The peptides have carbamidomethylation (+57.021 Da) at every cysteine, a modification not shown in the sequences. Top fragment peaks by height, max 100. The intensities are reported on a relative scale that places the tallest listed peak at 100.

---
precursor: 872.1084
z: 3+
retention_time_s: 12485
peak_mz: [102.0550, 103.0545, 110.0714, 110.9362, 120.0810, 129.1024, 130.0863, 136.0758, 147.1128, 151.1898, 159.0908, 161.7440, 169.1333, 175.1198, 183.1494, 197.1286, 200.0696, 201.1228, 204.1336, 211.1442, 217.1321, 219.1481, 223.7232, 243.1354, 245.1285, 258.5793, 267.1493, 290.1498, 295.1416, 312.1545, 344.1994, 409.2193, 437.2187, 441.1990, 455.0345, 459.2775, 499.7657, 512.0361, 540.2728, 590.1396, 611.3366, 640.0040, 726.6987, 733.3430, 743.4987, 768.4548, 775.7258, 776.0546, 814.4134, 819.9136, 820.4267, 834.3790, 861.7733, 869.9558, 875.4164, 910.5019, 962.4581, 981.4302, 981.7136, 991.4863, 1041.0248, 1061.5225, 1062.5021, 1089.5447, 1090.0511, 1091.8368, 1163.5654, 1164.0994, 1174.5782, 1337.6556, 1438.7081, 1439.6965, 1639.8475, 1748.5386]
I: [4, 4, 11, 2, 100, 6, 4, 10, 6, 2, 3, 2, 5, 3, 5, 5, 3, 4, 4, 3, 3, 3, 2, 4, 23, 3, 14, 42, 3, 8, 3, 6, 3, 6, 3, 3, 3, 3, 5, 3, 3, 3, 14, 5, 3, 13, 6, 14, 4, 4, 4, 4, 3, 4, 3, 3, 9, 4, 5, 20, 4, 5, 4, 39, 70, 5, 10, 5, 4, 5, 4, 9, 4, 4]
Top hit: AAFFPVDEVSITYLVQTGRDEEK
ID confidence: 0.99
Modified residues: none | Chemical formula: C118H180N28O39 | Monoisotopic mass: 2613.2962 Da | Error: +2.7 ppm | Explained intensity: 70% | Backbone bonds with an ion: 12 of 22 | Residues whose order the peaks leave open: A1-F3, D7-V9, S10-I11, Y13-L14, G18-E22
Fragment ions: immonium E 102.0550, immonium F 120.0810, y1-H2O 129.1024, y1-NH3 130.0863, immonium Y 136.0758, y1 147.1128, internal PV-CO 169.1333, internal PV 197.1286, internal SI 201.1228, internal FP-CO 217.1321, internal FP 245.1285, internal FF-CO 267.1493, b3 290.1498, internal FF 295.1416, internal PVD 312.1545, a4 409.2193, b4 437.2187, internal PVDE 441.1990, y6 733.3430, y20^3+ 775.7258, y20^3+ 13C 776.0546, y14^2+ 819.9136, y7 834.3790, y8 962.4581, y17^2+ 991.4863, y18^2+ 1041.0248, y9 1061.5225, y19^2+ 1089.5447, y19^2+ 13C 1090.0511, y11 1337.6556, y12 1438.7081

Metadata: The sample was taken from Homo sapiens. The peptide ions were fragmented by HCD.